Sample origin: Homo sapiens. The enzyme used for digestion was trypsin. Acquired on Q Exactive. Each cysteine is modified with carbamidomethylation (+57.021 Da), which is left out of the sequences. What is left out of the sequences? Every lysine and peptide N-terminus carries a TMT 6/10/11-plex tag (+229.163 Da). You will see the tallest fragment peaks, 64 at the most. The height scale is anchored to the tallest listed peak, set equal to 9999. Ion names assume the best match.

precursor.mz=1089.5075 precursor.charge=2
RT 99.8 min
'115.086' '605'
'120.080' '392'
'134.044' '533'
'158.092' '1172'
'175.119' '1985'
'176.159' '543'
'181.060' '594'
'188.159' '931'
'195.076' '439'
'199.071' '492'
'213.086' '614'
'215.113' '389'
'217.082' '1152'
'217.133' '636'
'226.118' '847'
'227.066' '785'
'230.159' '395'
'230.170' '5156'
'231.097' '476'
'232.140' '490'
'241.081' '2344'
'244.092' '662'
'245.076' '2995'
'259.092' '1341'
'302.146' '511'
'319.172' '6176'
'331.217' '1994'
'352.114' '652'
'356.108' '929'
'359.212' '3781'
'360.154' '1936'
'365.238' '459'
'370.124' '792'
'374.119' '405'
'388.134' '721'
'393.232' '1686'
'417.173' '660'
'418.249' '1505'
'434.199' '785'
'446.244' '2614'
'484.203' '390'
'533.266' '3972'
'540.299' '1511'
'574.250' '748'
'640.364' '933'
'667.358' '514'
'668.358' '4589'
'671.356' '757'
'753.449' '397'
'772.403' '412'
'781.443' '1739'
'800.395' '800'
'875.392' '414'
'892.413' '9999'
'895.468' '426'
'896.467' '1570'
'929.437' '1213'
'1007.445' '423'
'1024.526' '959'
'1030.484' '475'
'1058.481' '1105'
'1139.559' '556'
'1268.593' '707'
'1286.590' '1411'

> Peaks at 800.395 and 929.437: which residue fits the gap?
The gap comes to 129.042. The residue that fits is glutamate (E), residue mass 129.043.

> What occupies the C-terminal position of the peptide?
Arginine (R).

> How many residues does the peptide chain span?
Peptide length = 17 residues.

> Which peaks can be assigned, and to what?
y1 175.119
y2 232.140
y3 319.172
y4 434.199
y5 533.266
y8 892.413
y9 1007.445
b1 359.212
b2 446.244
b4 671.356
b5 800.395
b6 929.437
b7 1058.481
b9 1286.590
y1-NH3 158.092
y2-NH3 215.113
y3-NH3 302.146
y4-NH3 417.173
y8-NH3 875.392
a1 331.217
a2 418.249
a5 772.403
a7 1030.484
int DP 213.086
int PQ 226.118
int EE-CO 231.097
int EE-H2O 241.081
int EE 259.092
int DPF 360.154
int EEE-H2O 370.124
int EEE 388.134
int PQEE 484.203
int PFDVD 574.250
immonium F 120.080
tag ion 230.170

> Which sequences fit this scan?
ESPQEEEIDPFDVDSGR (prob. 99%)

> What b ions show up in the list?
b1, b2, b4, b5, b6, b7 and b9.

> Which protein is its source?
18S rRNA aminocarboxypropyltransferase (TSR3, Q9UJK0), residues 227 to 243.

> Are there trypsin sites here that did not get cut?
Zero missed sites.